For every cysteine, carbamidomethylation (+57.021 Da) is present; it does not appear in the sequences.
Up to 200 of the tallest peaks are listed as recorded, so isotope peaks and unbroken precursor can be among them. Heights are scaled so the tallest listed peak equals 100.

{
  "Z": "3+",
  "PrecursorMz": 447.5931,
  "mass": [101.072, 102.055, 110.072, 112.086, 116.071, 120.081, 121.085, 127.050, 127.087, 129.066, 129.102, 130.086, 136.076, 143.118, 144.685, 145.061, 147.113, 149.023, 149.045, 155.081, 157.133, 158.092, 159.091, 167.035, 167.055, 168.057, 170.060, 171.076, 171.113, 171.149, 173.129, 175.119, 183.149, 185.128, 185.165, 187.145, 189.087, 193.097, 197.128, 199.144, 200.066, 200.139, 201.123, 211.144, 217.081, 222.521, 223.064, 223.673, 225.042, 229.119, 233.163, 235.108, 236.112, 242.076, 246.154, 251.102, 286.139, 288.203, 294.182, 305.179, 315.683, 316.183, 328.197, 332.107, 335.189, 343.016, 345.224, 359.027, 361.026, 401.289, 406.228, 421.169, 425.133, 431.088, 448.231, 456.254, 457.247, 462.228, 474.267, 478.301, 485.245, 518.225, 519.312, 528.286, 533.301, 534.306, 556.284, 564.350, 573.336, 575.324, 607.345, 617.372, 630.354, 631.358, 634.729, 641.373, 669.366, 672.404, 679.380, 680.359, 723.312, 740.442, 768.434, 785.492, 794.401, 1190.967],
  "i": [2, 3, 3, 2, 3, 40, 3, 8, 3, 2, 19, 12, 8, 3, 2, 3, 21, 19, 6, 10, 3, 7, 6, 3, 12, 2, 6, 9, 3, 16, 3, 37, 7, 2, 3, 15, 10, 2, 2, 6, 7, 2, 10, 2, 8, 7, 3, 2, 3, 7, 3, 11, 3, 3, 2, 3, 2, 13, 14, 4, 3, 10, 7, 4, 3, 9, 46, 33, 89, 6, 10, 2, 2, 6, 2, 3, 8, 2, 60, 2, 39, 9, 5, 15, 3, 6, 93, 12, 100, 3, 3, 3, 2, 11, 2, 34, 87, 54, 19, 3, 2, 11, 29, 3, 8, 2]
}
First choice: RAAGEALVVEGLR
Confidence in the match: confident
Calculated mass: 1339.7572 Da
Error: +0.2 ppm
Explained intensity: 54%
Protein match: Rab GDP dissociation inhibitor (BJF96_g142, A0A2J8CHB7)
Protein's organism: Verticillium dahliae
Peaks accounted for: int(AG-CO) at 101.07; immonium E at 102.06; immonium R-NH3 at 112.09; int(AG) at 129.07; int(GL-CO) at 143.12; int(AL-CO) at 157.13; y1-NH3 at 158.09; int(GL) at 171.11; int(VV-CO) at 171.15; y1 at 175.12; int(AL) at 185.13; int(VV) at 199.14; int(VE-CO) at 201.12; int(VE) at 229.12; int(VEG) at 286.14; y2 at 288.20; y3-NH3 at 328.20; b7^2 at 335.19; y3 at 345.22; y4-H2O at 456.25; y4 at 474.27; b5 at 485.25; a6 at 528.29; b6 at 556.28; y5 at 573.34; a7 at 641.37; b7 at 669.37; y6 at 672.40; a8 at 740.44; b8 at 768.43; y7 at 785.49

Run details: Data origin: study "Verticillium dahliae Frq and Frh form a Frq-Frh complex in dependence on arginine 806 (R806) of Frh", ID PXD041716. Taxonomy: Verticillium dahliae JR2. Sample details: strain: JR2; material: mycelium; medium: simulated xylem medium; time: 2 days; extract: GFP pull-down eluate. Protein digestion was performed with trypsin. The mass spectrometer used for acquisition was Q Exactive HF. Fragments with a clear isotope pattern were recalculated as singly charged ions.